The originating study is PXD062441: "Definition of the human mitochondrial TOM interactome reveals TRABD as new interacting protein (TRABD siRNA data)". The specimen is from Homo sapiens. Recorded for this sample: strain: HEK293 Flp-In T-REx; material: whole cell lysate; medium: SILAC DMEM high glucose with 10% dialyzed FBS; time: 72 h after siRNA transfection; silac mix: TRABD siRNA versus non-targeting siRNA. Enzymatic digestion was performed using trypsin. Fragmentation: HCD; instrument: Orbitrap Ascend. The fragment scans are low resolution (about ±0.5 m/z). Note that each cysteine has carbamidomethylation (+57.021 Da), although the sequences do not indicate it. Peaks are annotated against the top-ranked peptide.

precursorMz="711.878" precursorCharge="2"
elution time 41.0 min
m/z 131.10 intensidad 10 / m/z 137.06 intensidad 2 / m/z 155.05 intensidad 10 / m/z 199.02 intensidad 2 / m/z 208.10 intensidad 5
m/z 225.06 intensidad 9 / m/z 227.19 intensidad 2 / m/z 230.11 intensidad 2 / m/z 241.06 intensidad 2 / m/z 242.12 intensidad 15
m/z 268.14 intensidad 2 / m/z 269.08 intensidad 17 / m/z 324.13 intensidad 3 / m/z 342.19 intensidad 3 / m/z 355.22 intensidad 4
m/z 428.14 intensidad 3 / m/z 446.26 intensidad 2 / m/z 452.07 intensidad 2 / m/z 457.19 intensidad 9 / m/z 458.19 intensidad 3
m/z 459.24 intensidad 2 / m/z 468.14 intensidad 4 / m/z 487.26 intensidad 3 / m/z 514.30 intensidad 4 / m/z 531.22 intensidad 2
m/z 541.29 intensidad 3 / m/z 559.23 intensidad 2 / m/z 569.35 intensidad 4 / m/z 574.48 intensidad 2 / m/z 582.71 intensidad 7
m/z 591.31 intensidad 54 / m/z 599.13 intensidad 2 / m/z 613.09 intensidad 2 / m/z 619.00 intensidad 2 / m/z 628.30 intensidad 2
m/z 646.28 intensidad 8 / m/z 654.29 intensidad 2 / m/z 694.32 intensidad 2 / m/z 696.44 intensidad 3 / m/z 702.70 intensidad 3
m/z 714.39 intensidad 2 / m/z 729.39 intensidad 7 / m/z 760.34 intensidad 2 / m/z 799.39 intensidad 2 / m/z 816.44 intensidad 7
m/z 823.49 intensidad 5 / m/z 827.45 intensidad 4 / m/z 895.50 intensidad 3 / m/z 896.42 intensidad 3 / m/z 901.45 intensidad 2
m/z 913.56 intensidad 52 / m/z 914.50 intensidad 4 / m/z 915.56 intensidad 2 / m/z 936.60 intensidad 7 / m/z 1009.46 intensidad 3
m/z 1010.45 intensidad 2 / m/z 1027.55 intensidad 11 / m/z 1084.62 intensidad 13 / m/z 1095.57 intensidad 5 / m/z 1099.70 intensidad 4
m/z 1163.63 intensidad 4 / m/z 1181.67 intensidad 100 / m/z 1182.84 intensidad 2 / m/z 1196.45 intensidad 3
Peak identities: 155.05 is y1 +K[+8.0142]; 268.14 is y2 +L; 355.22 is y3 +S; 569.35 is y5 +TL; 729.39 is y6 +C; 816.44 is y7 +S; 913.56 is y8 +P; 457.19 is y8++; 1027.55 is y9 +N; 514.30 is y9++; 1084.62 is y10 +G; 1181.67 is y11 +P; 591.31 is y11++; 242.12 is b2 +IQ; 694.32 is b7; 137.06 is y1-H2O; 799.39 is y7-NH3; 895.50 is y8-H2O; 896.42 is y8-NH3; 1009.46 is y9-H2O; 1163.63 is y11-H2O; 646.28 is y12-H2O++; 225.06 is b2-NH3; 914.50 is y8 M+1; 1182.84 is y11 M+1
Ranked matches: {"IQPGNPSCTLSLK[+8.0142]": "99%"}
Molecular formula: C54[13C]6H103N15[15N]2O20S | Share of listed intensity explained: 71% | Bond coverage: 10 of 12 | Measured neutral mass: 1421.741 Da | Stretches of unproven order: I1-Q2, T9-L10